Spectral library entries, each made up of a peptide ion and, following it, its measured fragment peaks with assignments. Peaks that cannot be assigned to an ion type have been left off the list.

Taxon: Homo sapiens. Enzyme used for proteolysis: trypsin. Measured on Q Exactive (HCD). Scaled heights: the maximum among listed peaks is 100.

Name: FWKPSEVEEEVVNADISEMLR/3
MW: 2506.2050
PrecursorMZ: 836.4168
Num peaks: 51
175.120 12 y1
186.088 6 internal-NA
201.124 6 internal-IS
214.119 7 internal-VN
229.119 8 internal-EV
241.083 7 internal-EE-H2O
259.093 12 internal-EE
288.204 6 y2
296.125 4 internal-PSE-H2O
301.115 6 internal-NAD
306.161 14 a2
314.136 8 internal-PSE
315.183 7 internal-WK
334.156 24 b2
358.162 6 internal-EVE
370.126 4 internal-EEE-H2O
388.136 6 internal-EEE
400.184 3 internal-VNAD
413.205 8 internal-PSEV
419.245 14 y3
442.231 4 internal-KPSE
462.252 5 b3
487.205 5 internal-EVEE
502.250 5 b8 2+
541.300 7 b4-H2O
542.248 8 internal-PSEVE
548.289 14 y4
566.772 7 b9 2+
631.293 14 b10 2+
635.321 54 y5
671.291 8 internal-PSEVEE
748.406 48 y6
775.381 9 b6
863.433 67 y7
874.450 14 b7
934.470 45 y8
1003.492 13 b8
1030.506 3 y9-H2O
1031.488 16 y9-NH3
1048.514 100 y9
1114.516 3 b9-H2O
1130.558 12 y10-NH3
1132.539 13 b9
1147.583 58 y10
1158.549 7 b20-NH3 2+
1246.654 10 y11
1261.579 27 b10
1360.648 17 b11
1375.693 4 y12
1459.707 4 b12
1460.723 4 b12 isotope
P(correct): 99%

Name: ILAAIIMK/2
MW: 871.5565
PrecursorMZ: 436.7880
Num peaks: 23
84.082 1 immonium K-NH3
86.097 100 immonium L/I
104.054 5 immonium M
129.103 2 y1-H2O
130.087 1 y1-NH3
143.082 1 internal-AA
147.114 4 y1
157.134 1 internal-LA-CO
185.129 2 internal-LA
199.181 34 a2
227.176 9 b2
256.167 12 internal-LAA
260.144 1 y2-H2O
278.155 6 y2
298.213 2 b3
341.256 2 a4
369.251 8 b4
391.239 5 y3
482.337 1 b5
504.325 1 y4
575.361 3 y5
646.399 13 y6
759.482 2 y7
P(correct): 99%